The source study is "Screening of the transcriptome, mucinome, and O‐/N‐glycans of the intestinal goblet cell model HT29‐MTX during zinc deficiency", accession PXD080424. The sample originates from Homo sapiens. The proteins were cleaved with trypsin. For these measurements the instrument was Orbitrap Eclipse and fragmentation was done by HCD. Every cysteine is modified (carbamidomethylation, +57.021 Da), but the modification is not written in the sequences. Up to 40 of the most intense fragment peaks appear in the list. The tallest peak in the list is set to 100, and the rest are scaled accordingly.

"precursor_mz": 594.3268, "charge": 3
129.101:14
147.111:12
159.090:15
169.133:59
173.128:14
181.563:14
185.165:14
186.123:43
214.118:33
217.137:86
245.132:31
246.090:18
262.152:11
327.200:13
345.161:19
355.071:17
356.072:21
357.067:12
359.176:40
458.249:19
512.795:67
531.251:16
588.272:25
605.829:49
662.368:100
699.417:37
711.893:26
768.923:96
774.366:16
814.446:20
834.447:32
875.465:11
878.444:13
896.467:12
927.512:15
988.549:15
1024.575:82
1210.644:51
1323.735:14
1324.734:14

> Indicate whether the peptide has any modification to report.
No, none to report.

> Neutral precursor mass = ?
In daltons, 1779.959, from (m/z − 1.00728) × 3.

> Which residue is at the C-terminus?
It is lysine (K).

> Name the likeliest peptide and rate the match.
IMNVIGEPIDERGPIK (99%)

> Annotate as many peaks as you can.
mz,ion
129.101,y1-H2O
147.111,y1
186.123,NV-CO internal
214.118,NV internal
217.137,a2
245.132,b2
246.090,MN internal
345.161,MNV internal
359.176,b3
458.249,b4
512.795,y9 2+
605.829,y11 2+
662.368,y12 2+
699.417,y6
711.893,y13 2+
768.923,y14 2+
814.446,y7
834.447,y15 2+
927.512,y8
1024.575,y9
1210.644,y11
1323.735,y12
1324.734,y12 isotope